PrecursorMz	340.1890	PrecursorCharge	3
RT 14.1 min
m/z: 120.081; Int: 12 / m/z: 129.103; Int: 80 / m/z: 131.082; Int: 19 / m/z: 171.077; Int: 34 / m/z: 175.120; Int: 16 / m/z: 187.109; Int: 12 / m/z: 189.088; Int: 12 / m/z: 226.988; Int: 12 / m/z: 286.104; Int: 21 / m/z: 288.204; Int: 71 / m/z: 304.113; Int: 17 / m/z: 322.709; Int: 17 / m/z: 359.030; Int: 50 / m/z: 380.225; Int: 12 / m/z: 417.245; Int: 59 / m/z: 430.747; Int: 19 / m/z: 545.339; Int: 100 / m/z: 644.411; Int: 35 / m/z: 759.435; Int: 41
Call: ASTDVKELR (confidence 0.99)
Modifications: none | Formula: C42H75N13O16 | Error: -0.3 ppm | Matched intensity: 74% | Bond coverage: 7 of 8 | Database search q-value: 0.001 | From protein: Alpha-1,2-mannosidase family protein, putative (AFUA_1G10790, Q4WT26) | Location: 240-248 | Measured neutral mass: 1017.545 Da | Order not fixed by the main ion series: A1-S2
Peak assignments:
y1 175.120
y2 288.204
y3 417.245
y4 545.339
y5 644.411
y5²⁺ 322.709
y6 759.435
y6²⁺ 380.225
y7²⁺ 430.747
a2 131.082
int. ST-H2O 171.077
int. ST 189.088
int. STD-H2O 286.104
int. STD 304.113

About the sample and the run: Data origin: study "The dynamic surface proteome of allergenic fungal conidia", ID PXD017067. Conditions of this sample: material: resting conidia. The protease here was trypsin. Run on Q Exactive.